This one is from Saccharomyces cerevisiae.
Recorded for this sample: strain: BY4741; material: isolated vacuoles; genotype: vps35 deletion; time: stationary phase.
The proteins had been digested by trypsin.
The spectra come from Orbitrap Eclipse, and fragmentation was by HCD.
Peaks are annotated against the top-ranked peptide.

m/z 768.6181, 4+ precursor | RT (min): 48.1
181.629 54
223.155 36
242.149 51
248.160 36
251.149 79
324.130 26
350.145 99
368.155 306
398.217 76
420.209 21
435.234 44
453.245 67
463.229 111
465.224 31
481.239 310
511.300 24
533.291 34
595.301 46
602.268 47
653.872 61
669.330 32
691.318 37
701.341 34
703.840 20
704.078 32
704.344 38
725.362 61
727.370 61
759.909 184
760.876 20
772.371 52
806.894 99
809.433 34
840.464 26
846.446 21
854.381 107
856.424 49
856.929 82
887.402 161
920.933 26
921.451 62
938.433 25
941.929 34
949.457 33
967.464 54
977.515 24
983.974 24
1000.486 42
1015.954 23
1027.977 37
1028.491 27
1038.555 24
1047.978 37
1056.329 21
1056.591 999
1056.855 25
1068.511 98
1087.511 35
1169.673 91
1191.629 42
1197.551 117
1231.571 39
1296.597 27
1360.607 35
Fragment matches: 602.268 (y5+), 701.341 (y6+), 772.371 (y7+), 887.402 (y8+), 1000.486 (y9+), 1087.511 (y10+), 1231.571 (y12+), 1360.607 (y13+), 941.929 (y17++), 1047.978 (y19++), 854.381 (y23+++), 398.217 (b3+), 511.300 (b4+), 727.370 (b6+), 840.464 (b7+), 977.515 (b8+), 595.301 (b10++), 725.362 (b12++), 806.894 (b13++), 856.424 (b14++), 920.933 (b15++), 949.457 (b16++), 691.318 (b18+++), 983.974 (b17-H2O++), 350.145 (internal-HPD), 463.229 (internal-DIHP), 856.929 (b14++ iso1)
Plausible peptides:
1. FLHITDIHPDPYYVEGSSIDAVC[Carbamidomethyl]HTGK (high, 99%)
PTMs: carbamidomethylation on C23
Calculated mass: 3070.4495 Da
Explained intensity: 32%
Backbone bonds with an ion: 17 of 26
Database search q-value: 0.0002
Source protein: Endopolyphosphatase (PPN1, Q04119)
Position in protein: 97-123